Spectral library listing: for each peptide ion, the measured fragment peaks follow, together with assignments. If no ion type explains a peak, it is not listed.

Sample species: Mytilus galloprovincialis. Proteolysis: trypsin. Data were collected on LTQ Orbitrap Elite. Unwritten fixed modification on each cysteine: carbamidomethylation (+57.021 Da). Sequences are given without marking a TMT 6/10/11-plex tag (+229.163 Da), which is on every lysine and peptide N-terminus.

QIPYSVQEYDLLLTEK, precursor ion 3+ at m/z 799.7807
```
136.075;45 Y immonium,
230.170;56 whole tag,
358.228;55 b(1),
376.275;32 y(1),
408.142;7 int EYD,
443.319;15 a(2),
471.312;100 b(2),
505.319;27 y(2),
606.365;48 y(3),
719.446;31 y(4),
731.426;30 b(4),
790.464;18 a(5),
818.459;48 b(5),
832.532;15 y(5),
917.529;38 b(6),
1045.584;20 b(7)
```
Probability correct: 99%

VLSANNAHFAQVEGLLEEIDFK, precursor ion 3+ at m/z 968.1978
```
110.071;96 H immonium,
120.081;8 F immonium,
230.170;47 whole tag,
285.135;6 int HF,
329.239;13 b(1),
376.276;15 y(1),
442.324;10 b(2),
523.345;32 y(2),
529.354;15 b(3),
600.392;16 b(4),
714.436;43 b(5),
828.479;68 b(6),
871.521;13 a(7),
880.496;11 y(5),
899.515;100 b(7),
1009.533;31 y(6)
```
Probability correct: 99%

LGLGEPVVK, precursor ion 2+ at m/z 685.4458
```
230.170;100 whole tag,
284.124;3 int GEP,
296.197;3 int PVV,
315.259;22 a(1),
343.255;23 b(1),
357.176;2 int GLGE,
372.280;2 a(2),
376.276;35 y(1),
400.276;23 b(2),
475.344;20 y(2),
485.365;13 a(3),
513.361;11 b(3),
570.381;20 b(4),
574.413;3 y(3),
671.471;39 y(4),
699.424;40 b(5),
782.496;2 y(5)-H2O,
796.476;10 b(6),
800.502;5 y(5),
857.528;9 y(6),
867.550;8 a(7),
895.544;16 b(7),
994.613;4 b(8),
1027.637;9 y(8),
1369.882;16 p
```
Probability correct: 99%